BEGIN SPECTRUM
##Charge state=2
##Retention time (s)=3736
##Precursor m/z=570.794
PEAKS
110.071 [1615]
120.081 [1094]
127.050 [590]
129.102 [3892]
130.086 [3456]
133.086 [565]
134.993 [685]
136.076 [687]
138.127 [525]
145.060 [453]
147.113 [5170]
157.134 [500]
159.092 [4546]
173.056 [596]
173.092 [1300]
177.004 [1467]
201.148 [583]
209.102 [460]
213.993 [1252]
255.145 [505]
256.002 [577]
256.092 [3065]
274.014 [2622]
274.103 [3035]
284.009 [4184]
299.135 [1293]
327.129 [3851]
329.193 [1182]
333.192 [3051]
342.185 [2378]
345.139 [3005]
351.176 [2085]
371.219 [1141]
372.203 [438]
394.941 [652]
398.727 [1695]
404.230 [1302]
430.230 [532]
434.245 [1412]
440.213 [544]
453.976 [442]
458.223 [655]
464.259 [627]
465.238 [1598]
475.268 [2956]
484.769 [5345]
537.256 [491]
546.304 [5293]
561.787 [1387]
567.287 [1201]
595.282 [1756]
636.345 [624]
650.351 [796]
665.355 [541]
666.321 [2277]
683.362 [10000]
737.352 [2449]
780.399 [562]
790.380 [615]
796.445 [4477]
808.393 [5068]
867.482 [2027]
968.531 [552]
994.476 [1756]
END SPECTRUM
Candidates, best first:
1. GDTALHAAAWK (0.99)
Modified residues: none
Chemical formula: C51H77N15O15
Matched intensity: 79%
Bond coverage: 9 of 10
Protein match: Osteoclast-stimulating factor 1 (OSTF1, Q92882)
Residues: 140-150
Residues the ladder does not order: G1-D2
Peak annotations:
110.071 → H immonium
129.102 → y1-H2O
130.086 → y1-NH3
145.060 → a2
147.113 → y1
159.092 → W immonium
173.056 → b2
173.092 → internal TA
209.102 → internal HA
256.092 → b3-H2O
274.103 → b3
327.129 → b4-H2O
333.192 → y2
342.185 → y6(2+)
345.139 → b4
351.176 → internal HAAA
398.727 → y7(2+)
404.230 → y3
430.230 → a5
434.245 → y8(2+)
440.213 → b5-H2O
458.223 → b5
475.268 → y4
484.769 → y9(2+)
546.304 → y5
561.787 → precursor-H2O(2+)
567.287 → a6
595.282 → b6
666.321 → b7
683.362 → y6
737.352 → b8
780.399 → a9
790.380 → b9-H2O
796.445 → y7
808.393 → b9
867.482 → y8
968.531 → y9
994.476 → b10

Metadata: The sample was taken from Homo sapiens. Fragmentation mode: HCD.